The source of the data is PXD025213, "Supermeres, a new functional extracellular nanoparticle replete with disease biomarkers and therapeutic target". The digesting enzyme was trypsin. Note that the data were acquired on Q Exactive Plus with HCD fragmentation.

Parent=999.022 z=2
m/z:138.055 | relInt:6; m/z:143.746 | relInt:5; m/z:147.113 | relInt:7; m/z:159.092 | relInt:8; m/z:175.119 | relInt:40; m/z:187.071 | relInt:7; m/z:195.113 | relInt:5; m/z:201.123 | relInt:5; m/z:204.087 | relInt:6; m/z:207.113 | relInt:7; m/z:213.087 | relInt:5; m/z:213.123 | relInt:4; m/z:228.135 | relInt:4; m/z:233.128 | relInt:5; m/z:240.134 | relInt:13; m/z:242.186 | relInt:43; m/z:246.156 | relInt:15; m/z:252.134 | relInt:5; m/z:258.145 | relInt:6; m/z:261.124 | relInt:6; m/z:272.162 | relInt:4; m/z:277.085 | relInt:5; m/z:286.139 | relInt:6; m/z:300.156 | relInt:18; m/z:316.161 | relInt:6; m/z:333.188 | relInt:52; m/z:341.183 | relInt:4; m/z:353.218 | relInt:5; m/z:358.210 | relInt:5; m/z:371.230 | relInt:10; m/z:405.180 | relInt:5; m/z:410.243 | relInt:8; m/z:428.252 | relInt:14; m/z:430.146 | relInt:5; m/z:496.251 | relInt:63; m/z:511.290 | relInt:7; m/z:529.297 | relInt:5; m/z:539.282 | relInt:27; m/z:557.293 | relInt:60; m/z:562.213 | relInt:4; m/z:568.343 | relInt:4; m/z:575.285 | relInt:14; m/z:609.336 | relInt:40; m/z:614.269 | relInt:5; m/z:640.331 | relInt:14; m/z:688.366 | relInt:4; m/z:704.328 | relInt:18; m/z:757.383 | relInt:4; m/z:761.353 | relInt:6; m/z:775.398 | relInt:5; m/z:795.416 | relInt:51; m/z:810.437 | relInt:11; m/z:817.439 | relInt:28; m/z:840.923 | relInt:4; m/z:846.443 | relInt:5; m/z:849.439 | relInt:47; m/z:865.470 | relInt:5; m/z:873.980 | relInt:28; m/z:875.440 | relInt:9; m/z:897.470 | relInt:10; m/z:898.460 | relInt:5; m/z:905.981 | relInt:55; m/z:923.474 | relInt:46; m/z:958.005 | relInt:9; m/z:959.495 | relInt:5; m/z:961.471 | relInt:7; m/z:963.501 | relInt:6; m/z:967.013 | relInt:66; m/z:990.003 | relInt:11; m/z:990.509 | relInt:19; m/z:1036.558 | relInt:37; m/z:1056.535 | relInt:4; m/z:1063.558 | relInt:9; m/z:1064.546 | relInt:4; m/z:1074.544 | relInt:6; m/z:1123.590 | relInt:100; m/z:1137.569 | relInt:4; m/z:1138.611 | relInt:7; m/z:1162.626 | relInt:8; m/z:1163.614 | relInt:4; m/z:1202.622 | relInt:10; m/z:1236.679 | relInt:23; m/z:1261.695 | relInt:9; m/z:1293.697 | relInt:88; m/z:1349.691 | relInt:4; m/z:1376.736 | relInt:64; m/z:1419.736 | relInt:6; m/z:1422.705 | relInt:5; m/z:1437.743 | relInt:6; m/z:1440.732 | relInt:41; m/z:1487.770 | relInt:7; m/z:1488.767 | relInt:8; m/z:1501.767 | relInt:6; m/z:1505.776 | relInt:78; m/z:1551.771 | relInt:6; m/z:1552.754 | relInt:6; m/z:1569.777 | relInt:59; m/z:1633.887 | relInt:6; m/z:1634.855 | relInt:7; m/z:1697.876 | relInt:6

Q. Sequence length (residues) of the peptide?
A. 17 amino acid residues.

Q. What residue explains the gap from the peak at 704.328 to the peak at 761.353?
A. With a residue mass of 57.021, glycine (G) matches the gap of 57.025.

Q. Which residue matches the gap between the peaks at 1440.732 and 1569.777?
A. Subtraction gives 129.045, which matches the residue mass of glutamate (E) (129.043).

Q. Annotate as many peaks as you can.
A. {"175.12": "y1", "246.16": "y2", "333.19": "y3", "496.25": "y4", "609.34": "y5", "795.42": "y6", "923.47": "y7", "1036.56": "y8", "1123.59": "y9", "1236.68": "y10", "1293.70": "y11", "1440.73": "y12", "1569.78": "y13", "1697.88": "y14", "849.44": "y14^2", "905.98": "y15^2", "963.50": "y16^2", "187.07": "b2", "300.16": "b3", "428.25": "b4", "557.29": "b5", "704.33": "b6", "761.35": "b7", "961.47": "b9", "1074.54": "b10", "1501.77": "b13", "316.16": "y3-17", "1376.74": "y12-64", "1505.78": "y13-64", "1551.77": "y13-18", "1552.75": "y13-17", "817.44": "y14-64^2", "840.92": "y14-17^2", "873.98": "y15-64^2", "897.47": "y15-17^2", "410.24": "b4-18", "539.28": "b5-18", "640.33": "b6-64", "810.44": "b8-64", "1056.54": "b10-18", "1138.61": "b11-64", "272.16": "a3", "529.30": "a5", "967.01": "prec-64^2", "990.00": "prec-18^2", "201.12": "internal-LS", "240.13": "internal-KE-18", "242.19": "internal-IK", "258.15": "internal-KE", "277.09": "internal-EM[Oxidation]", "353.22": "internal-IKE-18", "371.23": "internal-IKE", "405.18": "internal-KEM[Oxidation]", "159.09": "immonium W", "990.51": "prec-18^2 iso1"}

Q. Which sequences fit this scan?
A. ADIKEM[Oxidation]GLSLQWLYSAR
Confidence: 99%

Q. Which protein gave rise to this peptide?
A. Transferrin receptor protein 1 (TFRC, P02786), residues 630 to 646.

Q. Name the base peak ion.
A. m/z 1123.590 is identified as y9, representing the last 9 residues (SLQWLYSAR), charge 1+.